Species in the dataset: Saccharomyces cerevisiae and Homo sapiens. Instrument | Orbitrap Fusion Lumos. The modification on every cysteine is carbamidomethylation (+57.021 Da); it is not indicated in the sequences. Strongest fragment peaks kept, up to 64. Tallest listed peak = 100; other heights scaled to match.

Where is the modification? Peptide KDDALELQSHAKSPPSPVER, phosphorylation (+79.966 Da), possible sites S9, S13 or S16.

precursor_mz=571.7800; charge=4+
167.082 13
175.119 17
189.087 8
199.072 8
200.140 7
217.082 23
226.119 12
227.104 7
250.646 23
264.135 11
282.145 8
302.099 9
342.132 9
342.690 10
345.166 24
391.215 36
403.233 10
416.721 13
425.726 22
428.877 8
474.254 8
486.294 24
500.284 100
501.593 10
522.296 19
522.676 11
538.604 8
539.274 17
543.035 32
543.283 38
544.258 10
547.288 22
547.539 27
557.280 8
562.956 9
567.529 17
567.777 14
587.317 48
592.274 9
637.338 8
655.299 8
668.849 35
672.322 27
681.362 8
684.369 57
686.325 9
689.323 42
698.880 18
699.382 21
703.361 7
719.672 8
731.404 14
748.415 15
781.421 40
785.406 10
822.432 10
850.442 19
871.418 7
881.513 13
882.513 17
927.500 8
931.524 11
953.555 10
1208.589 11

The modification is assigned to S13: KDDALELQSHAKS[Phospho]PPSPVER. It is S13, and not S16, that fits y(5) at 587.317, y(6) at 684.369 and y(7) at 781.421. Evidence: y(11)+++ at 428.877, b(12)++ at 668.849 and b(11) at 1208.589. Fits S13. Does not fit S9.

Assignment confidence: very high
Peaks accounted for:
y(1)	175.12
internal AK	200.14
b(2)-H2O	226.12
b(2)-NH3	227.10
y(4)++	250.65
internal PPS-H2O	264.14
internal PPS	282.15
internal DDA	302.10
b(3)-NH3	342.13
y(6)++	342.69
y(7)++	391.22
y(3)	403.23
y(8)-H3PO4++	425.73
y(11)+++	428.88
y(4)	500.28
b(5)	543.28
p-H3PO4++++	547.29
p-H3PO4++++ isotope	547.54
p-NH3++++	567.53
p-NH3++++ isotope	567.78
y(5)	587.32
y(12)-H3PO4++	637.34
b(6)-NH3	655.30
b(12)++	668.85
b(6)	672.32
y(6)	684.37
y(12)++	686.33
b(13)-H3PO4++	703.36
y(7)	781.42
b(7)	785.41
y(15)-H3PO4++	822.43
y(8)-H3PO4	850.44
y(15)++	871.42
b(11)	1208.59